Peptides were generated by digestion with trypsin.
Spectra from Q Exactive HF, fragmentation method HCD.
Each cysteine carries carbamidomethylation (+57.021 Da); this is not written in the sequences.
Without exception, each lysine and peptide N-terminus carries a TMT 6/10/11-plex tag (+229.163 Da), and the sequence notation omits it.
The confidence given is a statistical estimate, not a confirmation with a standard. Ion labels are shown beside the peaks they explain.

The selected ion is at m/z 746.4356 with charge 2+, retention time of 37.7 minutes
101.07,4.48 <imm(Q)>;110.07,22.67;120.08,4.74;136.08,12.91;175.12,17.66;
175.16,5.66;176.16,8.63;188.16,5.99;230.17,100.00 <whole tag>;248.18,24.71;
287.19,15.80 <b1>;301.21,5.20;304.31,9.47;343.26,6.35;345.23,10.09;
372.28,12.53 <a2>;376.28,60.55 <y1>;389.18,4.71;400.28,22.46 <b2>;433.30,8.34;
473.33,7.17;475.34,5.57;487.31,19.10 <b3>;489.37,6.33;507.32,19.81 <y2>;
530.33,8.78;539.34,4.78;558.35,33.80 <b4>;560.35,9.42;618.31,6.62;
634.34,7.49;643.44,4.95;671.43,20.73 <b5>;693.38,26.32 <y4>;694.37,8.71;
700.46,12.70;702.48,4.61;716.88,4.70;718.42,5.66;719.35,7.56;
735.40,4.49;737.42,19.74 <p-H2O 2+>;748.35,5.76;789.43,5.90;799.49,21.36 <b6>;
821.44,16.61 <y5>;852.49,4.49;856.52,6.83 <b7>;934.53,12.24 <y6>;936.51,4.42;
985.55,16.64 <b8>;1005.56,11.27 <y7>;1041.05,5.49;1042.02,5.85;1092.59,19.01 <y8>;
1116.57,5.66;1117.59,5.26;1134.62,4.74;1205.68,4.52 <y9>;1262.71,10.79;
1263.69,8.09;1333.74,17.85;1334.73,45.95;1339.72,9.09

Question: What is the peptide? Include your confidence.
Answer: GISALQGEMK
Conf.: 0.99

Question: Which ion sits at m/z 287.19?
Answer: Identity of m/z 287.19: b1 - the first residue (G), charge 1+.